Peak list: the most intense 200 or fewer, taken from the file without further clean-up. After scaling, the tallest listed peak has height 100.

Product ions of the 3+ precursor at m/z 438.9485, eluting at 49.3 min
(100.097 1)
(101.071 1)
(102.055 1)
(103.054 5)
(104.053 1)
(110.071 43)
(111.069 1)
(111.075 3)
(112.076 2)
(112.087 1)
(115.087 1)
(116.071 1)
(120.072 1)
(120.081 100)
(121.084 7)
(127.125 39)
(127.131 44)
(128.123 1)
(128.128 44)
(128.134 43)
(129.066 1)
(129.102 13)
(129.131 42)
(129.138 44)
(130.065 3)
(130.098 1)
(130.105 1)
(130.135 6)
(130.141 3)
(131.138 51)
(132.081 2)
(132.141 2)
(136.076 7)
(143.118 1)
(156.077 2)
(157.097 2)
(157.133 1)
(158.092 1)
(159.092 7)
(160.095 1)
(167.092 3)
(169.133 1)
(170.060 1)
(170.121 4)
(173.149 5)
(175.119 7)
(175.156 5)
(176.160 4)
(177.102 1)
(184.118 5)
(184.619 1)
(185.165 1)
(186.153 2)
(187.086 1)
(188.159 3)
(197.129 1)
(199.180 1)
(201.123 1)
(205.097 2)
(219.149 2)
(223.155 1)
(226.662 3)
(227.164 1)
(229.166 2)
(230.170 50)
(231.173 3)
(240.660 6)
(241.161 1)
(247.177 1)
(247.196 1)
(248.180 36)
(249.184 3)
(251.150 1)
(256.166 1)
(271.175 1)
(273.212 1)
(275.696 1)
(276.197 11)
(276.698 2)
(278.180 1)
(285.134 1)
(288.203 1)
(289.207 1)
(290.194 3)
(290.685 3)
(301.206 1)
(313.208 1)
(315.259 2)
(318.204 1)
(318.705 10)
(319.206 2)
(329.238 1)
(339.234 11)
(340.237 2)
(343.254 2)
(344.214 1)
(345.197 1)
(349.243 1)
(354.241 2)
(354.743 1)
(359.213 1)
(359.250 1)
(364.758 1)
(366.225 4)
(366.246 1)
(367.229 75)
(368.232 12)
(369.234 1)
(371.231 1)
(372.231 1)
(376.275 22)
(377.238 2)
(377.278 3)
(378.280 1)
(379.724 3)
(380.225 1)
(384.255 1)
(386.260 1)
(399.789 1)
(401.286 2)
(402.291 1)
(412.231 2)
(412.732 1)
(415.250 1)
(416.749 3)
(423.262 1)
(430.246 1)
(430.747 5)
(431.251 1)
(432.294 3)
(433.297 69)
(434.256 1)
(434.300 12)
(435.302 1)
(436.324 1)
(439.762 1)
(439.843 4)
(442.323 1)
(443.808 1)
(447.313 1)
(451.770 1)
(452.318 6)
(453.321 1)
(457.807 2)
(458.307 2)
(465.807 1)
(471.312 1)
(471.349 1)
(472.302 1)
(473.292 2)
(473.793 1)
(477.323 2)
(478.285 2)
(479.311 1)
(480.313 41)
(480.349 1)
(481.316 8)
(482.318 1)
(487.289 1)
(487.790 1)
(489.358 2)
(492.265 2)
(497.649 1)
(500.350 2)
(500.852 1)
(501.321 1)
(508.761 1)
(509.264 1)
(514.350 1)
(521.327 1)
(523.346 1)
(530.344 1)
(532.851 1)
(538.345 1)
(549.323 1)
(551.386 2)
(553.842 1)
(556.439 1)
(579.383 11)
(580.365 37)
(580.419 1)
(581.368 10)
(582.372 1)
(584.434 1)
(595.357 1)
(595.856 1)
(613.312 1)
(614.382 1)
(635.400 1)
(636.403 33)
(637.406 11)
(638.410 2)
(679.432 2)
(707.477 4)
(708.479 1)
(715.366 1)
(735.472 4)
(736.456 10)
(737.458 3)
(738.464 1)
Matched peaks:
imm. H 110.071
imm. H isotope 111.075
imm. F 120.081
imm. F isotope 121.084
reporter ion 127.125
reporter ion 127.131
reporter ion 128.123
reporter ion 128.128
reporter ion 128.134
internal-VG-CO 129.102
reporter ion 129.131
reporter ion 129.138
reporter ion 130.135
reporter ion 130.141
reporter ion 131.138
reporter ion isotope 132.141
internal-VG 157.097
internal-FG-CO 177.102
b1++ 184.118
b1++ isotope 184.619
internal-FG 205.097
intact tag 230.170
intact tag isotope 231.173
b2++ 240.660
b2++ isotope 241.161
internal-VGV 256.166
b3++ 290.194
y3++ 290.685
b4++ 318.705
b4++ isotope 319.206
a1+ 339.234
a1+ isotope 340.237
y1-NH3+ 359.250
b1+ 367.229
b1+ isotope 368.232
b1+ 2nd isotope 369.234
y1+ 376.275
y1+ isotope 377.278
y1+ 2nd isotope 378.280
y2+ 433.297
y2+ isotope 434.300
y2+ 2nd isotope 435.302
a2+ 452.318
a2+ isotope 453.321
b2+ 480.313
b2+ isotope 481.316
b2+ 2nd isotope 482.318
a3+ 551.386
b3+ 579.383
y3+ 580.365
y3+ isotope 581.368
y3+ 2nd isotope 582.372
b4+ 636.403
b4+ isotope 637.406
b4+ 2nd isotope 638.410
y4+ 679.432
a5+ 707.477
a5+ isotope 708.479
b5+ 735.472
y5+ 736.456
y5+ isotope 737.458
y5+ 2nd isotope 738.464
Peptide call: [+229.1629]-HLVGVFGK[+229.1629] - 99%
Theoretical neutral mass: 1313.8225 Da
Mass error: +0.9 ppm
Backbone bonds with an ion: 7 of 7
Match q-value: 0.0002
Residues the ladder does not order: none

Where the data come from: Sample source (organism): Oreochromis niloticus niloticus. Sample details: fraction: 10. Enzymatic digestion was performed using trypsin. Instrument: Q Exactive; fragmentation: HCD.